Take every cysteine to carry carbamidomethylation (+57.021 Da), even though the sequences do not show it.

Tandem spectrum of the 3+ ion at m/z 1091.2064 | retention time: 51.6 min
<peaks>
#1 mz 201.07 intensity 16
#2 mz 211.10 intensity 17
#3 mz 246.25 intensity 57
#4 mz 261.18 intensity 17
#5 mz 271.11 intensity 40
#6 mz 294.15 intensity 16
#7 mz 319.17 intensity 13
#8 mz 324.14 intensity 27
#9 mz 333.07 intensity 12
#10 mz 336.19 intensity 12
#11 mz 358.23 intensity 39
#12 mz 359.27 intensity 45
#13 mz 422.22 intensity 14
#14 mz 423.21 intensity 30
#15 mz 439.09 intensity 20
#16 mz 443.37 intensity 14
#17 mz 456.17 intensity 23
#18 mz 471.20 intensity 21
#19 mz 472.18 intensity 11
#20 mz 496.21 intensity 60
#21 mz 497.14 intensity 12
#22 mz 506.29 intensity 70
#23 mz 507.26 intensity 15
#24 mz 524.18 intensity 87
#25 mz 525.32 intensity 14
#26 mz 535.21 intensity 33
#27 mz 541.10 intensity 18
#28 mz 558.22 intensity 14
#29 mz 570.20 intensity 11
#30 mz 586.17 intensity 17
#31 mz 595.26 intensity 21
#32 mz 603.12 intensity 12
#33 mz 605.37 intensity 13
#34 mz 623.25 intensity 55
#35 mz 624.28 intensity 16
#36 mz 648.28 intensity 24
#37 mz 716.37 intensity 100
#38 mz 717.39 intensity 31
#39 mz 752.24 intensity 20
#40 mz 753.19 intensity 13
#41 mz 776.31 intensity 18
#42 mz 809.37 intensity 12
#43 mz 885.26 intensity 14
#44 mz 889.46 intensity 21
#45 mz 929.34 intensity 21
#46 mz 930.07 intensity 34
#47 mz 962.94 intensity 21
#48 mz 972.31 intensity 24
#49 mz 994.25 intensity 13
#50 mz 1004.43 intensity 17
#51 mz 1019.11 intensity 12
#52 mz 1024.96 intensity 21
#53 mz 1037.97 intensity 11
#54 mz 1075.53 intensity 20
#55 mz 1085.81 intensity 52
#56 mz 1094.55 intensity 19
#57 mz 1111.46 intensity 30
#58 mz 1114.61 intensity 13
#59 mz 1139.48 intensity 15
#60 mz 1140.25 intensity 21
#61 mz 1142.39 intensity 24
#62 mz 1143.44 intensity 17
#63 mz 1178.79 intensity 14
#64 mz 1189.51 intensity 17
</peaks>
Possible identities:
1. TVEGHVEGYIAEEPRGEYGFGYDPIFIVK (99%)
Modifications: none
Share of listed intensity explained: 43%
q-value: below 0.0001
From protein: dITP/XTP pyrophosphatase (ysnA, P94558)
Location: 137-165
Organism: Bacillus subtilis
Residues the ladder does not order: T1-V2, E3-H5, I10-E13, P14-G19, Y22-D23, V28-K29
Assignments: 246.25 y2, 359.27 y3, 506.29 y4, 716.37 y6, 929.34 y16++, 201.07 b2, 524.18 b5, 623.25 b6, 752.24 b7, 809.37 b8, 972.31 b9, 1037.97 b19++, 1111.46 b20++, 1139.48 b21++, 885.26 b24+++, 994.25 y17++ or y8, 507.26 y4 isotope, 525.32 b5 isotope, 624.28 b6 isotope, 717.39 y6 isotope, 753.19 b7 isotope

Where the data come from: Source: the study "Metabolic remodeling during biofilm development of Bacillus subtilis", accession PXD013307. The sample under study is from Bacillus subtilis subsp. subtilis NCIB 3610 = ATCC 6051 = DSM 10. Sample conditions: strain: NCIB 3610; material: pellicle biofilm cells; time: 32 h. Enzymatic digestion was performed using trypsin. These are HCD spectra. The fragment scans are low resolution (about ±0.5 m/z).